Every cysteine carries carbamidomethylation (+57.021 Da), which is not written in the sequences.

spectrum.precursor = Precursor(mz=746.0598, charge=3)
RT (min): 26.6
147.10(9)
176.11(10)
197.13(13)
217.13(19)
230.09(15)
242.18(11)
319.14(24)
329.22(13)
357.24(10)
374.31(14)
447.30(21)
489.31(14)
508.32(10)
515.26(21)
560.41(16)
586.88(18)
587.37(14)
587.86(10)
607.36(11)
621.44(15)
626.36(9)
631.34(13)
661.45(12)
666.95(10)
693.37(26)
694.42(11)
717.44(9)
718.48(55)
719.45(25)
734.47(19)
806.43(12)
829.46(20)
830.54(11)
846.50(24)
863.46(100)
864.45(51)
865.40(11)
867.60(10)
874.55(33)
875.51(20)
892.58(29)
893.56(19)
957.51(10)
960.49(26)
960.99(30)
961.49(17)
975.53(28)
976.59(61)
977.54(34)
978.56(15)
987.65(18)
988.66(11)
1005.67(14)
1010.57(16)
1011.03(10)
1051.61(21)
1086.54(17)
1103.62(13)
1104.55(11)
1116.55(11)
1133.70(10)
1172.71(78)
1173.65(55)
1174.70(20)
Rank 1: QLHEIIGTLQQEQGTADNIK [near certain, 99%]
Modified residues: none
Formula: C95H158N28O34
Monoisotopic mass: 2235.1495 Da
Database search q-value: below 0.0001
From protein: Peptide chain release factor subunit 1 (prf1, A9A1E3)
Species: Nitrosopumilus maritimus
Observed mass: 2235.158 Da
Interpreted peaks:
- y1, 147.10
- b2, 242.18
- y3-NH3, 357.24
- y3, 374.31
- y4, 489.31
- b4, 508.32
- y5, 560.41
- b5, 621.44
- b11(2+), 631.34
- y6, 661.45
- b6-NH3, 717.44
- y7, 718.48
- y7 13C, 719.45
- b6, 734.47
- y8-NH3, 829.46
- y8-NH3 13C, 830.54
- y8, 846.50
- b16(2+) or b8-H2O, 874.55
- b8, 892.58
- b8 13C, 893.56
- y9-H2O, 957.51
- y9, 975.53
- b9-H2O, 987.65
- b9-H2O 13C, 988.66
- b9, 1005.67
- y10-NH3, 1086.54
- y10, 1103.62
- y10 13C, 1104.55
- b10, 1133.70

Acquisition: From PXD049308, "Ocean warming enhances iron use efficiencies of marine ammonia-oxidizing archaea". Sample origin: Nitrosopumilus maritimus SCM1. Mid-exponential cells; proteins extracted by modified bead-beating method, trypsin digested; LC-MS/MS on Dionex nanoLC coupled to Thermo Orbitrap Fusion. The sample: strain: SCM1; material: whole cells; medium: trace metal clean medium with 1 mM ammonia. The digest was prepared with trypsin. Instrument = Orbitrap Fusion. Expect fragment mass errors of up to 0.5 m/z.